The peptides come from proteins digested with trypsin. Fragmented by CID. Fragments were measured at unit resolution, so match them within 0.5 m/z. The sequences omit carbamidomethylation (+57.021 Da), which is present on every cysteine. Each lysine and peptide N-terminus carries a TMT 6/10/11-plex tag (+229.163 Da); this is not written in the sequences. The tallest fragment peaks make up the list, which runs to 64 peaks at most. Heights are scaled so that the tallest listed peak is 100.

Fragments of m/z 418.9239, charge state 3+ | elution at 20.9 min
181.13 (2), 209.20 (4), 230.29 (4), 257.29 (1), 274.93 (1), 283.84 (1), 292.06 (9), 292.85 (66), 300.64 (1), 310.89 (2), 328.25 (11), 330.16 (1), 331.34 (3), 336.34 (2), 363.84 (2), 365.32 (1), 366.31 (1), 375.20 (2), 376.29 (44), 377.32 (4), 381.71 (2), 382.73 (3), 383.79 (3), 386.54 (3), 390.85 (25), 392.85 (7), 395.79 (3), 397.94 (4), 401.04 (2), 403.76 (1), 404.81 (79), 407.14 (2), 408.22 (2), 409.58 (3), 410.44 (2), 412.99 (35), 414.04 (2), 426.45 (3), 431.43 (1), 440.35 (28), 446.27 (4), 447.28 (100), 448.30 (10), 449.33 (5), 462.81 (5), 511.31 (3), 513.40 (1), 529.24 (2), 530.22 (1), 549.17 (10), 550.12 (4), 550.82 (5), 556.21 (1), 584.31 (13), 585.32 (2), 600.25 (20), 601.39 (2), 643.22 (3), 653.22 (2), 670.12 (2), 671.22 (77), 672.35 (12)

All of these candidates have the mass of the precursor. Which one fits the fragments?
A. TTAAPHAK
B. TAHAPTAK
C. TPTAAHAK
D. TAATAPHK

TPTAAHAK (C).

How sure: secure
Annotation: [(376.29, "y1 +K"), (447.28, "y2 +A"), (584.31, "y3 +H"), (292.85, "y3++"), (328.25, "y4++ +A"), (462.81, "y7++ +PTA"), (331.34, "b1 +T"), (529.24, "b3 +PT"), (600.25, "b4 +A"), (671.22, "b5 +A"), (404.81, "b6++ +H"), (440.35, "b7++ +A"), (511.31, "b3-H2O"), (412.99, "precursor-H2O+++"), (377.32, "y1 M+1"), (448.30, "y2 M+1"), (530.22, "b3 M+1"), (585.32, "y3 M+1"), (601.39, "b4 M+1"), (672.35, "b5 M+1")]